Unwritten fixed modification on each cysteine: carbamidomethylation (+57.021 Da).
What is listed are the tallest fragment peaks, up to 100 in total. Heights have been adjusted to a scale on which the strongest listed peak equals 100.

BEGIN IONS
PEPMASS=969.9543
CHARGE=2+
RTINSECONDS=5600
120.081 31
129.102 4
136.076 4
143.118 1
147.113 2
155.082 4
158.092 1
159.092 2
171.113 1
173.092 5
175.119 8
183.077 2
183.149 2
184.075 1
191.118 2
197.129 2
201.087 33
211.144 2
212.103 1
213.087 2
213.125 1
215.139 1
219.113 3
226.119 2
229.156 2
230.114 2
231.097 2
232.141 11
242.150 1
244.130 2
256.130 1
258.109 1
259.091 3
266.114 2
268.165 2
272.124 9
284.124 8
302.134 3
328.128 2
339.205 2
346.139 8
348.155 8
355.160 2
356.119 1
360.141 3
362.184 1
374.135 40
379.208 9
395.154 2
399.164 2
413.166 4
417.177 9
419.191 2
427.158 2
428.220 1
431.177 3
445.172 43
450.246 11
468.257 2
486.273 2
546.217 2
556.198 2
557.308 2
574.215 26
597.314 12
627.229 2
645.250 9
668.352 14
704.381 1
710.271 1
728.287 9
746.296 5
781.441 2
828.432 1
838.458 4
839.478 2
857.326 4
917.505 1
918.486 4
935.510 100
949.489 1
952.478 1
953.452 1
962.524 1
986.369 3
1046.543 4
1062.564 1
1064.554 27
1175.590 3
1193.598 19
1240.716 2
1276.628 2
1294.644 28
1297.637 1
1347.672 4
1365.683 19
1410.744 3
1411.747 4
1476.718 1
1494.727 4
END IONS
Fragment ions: 175.119 = y1 +R | 232.141 = y2 +G | 379.208 = y3 +F | 450.246 = y4 +A | 597.314 = y5 +F | 668.352 = y6 +A | 781.441 = y7 +L | 838.458 = y8 +G | 935.510 = y9 +P | 468.257 = y9^2 | 1064.554 = y10 +E | 1193.598 = y11 +E | 1294.644 = y12 +T | 1365.683 = y13 +A | 1494.727 = y14 +E | 374.135 = b3 +(-17.03)-QDF | 445.172 = b4 +A | 574.215 = b5 +E | 645.250 = b6 +A | 746.296 = b7 +T | 158.092 = y1-NH3 | 362.184 = y3-NH3 | 918.486 = y9-NH3 | 1046.543 = y10-H2O | 1175.590 = y11-H2O | 1276.628 = y12-H2O | 1347.672 = y13-H2O | 1476.718 = y14-H2O | 427.158 = b4-H2O | 728.287 = b7-H2O | 857.326 = b8-H2O | 986.369 = b9-H2O | 346.139 = a3 | 417.177 = a4 | 546.217 = a5 | 143.118 = internal GL-CO | 155.082 = internal PG | 171.113 = internal GL | 173.092 = internal AT | 183.077 = internal AE-H2O | 191.118 = internal FA-CO | 201.087 = internal AE | 213.087 = internal TE-H2O | 219.113 = internal FA | 231.097 = internal TE | 242.150 = internal GLA | 259.091 = internal EE | 266.114 = internal EPG-H2O | 268.165 = internal PGL | 272.124 = internal AEA | 284.124 = internal EPG | 302.134 = internal EAT | 339.205 = internal PGLA | 348.155 = internal FAE | 360.141 = internal TEE | 413.166 = internal EEPG | 419.191 = internal FAEA | 431.177 = internal EATE | 486.273 = internal PGLAF | 557.308 = internal PGLAFA | 120.081 = immonium F
Best match: (-17.03)-QDFAEATEEPGLAFAFGR
Chance of being right: 0.90
PTMs: cyclisation to pyroglutamate on the N-terminus
Elemental formula: C88H123N21O29
Intensity explained: 89%
Protein: Aspartic proteinase (APR1, A0ABP0BNY7)
Residues: 172-189
Measured neutral mass: 1937.894 Da
Order taken from the database: Q1-F3

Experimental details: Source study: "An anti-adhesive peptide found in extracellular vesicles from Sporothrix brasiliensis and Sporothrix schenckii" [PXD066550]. Sample source (organism): Sporothrix sp. The proteins were cleaved with trypsin. Fragmentation: HCD; instrument: Orbitrap Exploris 480.